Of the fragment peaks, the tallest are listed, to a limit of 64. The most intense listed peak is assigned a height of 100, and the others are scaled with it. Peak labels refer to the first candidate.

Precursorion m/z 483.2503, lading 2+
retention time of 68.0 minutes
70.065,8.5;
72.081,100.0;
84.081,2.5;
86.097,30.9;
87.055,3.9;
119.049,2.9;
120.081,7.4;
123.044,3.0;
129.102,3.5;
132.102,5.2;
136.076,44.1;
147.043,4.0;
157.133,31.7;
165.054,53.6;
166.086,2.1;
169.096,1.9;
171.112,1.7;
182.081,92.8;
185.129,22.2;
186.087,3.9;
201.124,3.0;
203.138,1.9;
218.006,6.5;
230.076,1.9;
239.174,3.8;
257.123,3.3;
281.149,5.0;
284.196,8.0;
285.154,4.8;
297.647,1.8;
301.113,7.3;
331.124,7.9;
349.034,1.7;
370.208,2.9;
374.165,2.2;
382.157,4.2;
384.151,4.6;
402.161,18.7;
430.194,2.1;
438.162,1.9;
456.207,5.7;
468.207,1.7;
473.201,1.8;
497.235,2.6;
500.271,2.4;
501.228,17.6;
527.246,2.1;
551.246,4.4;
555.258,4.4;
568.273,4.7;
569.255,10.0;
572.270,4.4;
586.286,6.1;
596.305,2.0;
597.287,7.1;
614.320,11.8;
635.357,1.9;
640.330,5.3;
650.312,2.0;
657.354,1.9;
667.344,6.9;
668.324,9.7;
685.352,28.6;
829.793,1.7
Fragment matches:
72.08  Imm-V
86.10  Imm-L/I
87.06  Imm-N
136.08  Imm-Y
157.13  a2
171.11  int. AV
182.08  y1
185.13  b2
186.09  int. NA
201.12  int. VT
230.08  int. DN
281.15  y2
284.20  b3
285.15  int. NAV
301.11  int. DNA
331.12  int. TDN
402.16  int. TDNA
430.19  int. VTDN
500.27  b5
596.31  b6-H2O
597.29  b6-NH3
614.32  b6
657.35  a7
667.34  b7-H2O
668.32  b7-NH3
685.35  b7
Possible sequences: {"ALVTDNAVY": 0.99}
Mods: none; Formula: C43H68N10O15; Calculated monoisotopic mass: 964.4866 Da; Mass error: -0.5 ppm; Matched intensity: 69%; Bonds covered: 6 of 8; Organism: Homo sapiens

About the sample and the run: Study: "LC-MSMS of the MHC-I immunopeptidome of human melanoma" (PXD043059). Sample source (organism): Homo sapiens. The sample: extract: MHC class I immunoprecipitated peptides. Enzyme: none (no digestion step). The spectra were recorded on orbitrap.